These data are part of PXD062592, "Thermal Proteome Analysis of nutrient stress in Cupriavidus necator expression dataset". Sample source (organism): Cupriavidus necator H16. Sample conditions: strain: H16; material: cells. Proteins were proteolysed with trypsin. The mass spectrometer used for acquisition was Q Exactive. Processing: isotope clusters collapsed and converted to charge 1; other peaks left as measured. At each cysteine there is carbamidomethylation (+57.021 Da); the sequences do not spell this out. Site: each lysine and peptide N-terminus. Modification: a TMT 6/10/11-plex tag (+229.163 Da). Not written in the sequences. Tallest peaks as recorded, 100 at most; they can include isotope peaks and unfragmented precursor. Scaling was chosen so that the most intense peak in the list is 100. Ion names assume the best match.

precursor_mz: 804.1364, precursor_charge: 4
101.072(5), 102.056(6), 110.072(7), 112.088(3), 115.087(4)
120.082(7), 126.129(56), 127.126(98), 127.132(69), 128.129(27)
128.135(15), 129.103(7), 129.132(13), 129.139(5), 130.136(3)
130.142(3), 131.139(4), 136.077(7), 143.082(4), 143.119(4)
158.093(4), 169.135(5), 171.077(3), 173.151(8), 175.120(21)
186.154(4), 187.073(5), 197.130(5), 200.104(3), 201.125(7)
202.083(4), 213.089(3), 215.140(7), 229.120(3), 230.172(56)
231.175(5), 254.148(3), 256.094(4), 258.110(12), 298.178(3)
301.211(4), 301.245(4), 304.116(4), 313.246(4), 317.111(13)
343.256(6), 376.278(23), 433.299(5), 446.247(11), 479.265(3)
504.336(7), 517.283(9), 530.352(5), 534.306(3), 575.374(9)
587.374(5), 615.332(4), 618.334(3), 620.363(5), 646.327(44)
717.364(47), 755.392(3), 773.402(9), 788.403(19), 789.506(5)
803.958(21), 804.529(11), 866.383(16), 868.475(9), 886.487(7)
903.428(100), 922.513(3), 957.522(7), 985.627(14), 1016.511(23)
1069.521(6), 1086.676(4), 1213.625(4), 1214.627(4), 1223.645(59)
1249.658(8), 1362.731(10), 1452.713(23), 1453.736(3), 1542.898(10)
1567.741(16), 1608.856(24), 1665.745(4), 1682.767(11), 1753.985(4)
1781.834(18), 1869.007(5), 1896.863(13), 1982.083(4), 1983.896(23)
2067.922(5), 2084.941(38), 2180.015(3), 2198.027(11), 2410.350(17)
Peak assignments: 175.12: y1+, 866.38: y7+, 1223.65: y8+, 1452.71: y10+, 1567.74: y11+, 1682.77: y12+, 1781.83: y13+, 1896.86: y14+, 1983.90: y15+, 2084.94: y16+, 2198.03: y17+, 446.25: b2+, 517.28: b3+, 646.33: b4+, 717.36: b5+, 788.40: b6+, 903.43: b7+, 1016.51: b8+, 158.09: y1-NH3+, 1665.75: y12-NH3+, 2067.92: y16-NH3+, 2180.02: y17-H2O+, 618.33: a4+, 115.09: internal AA-CO, 143.08: internal AA, 187.07: internal DA, 197.13: internal LT-H2O, 201.13: internal DL-CO, 215.14: internal LT, 229.12: internal DL, 258.11: internal AAD, 304.12: internal TSD, 102.06: imm(E), 112.09: imm(R-NH3), 120.08: imm(F), 230.17: whole tag, 126.13: tag reporter, 127.13: tag reporter, 127.13: tag reporter, 128.13: tag reporter, 128.14: tag reporter, 129.13: tag reporter, 129.14: tag reporter, 130.14: tag reporter, 130.14: tag reporter, 131.14: tag reporter, 231.18: whole tag isotope
ID: TDAEAADLLTSDVDDNDKPFCTGER
Match probability: 99%
Other possibilities: n/a
PTMs: only the fixed ones
Calculated mass: 3212.5185 Da
Mass error: -0.6 ppm
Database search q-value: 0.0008
Protein: Isocitrate lyase (iclB, Q0K9J7)
Location: 225-249
Protein's organism: Cupriavidus necator
Measured neutral mass: 3212.516 Da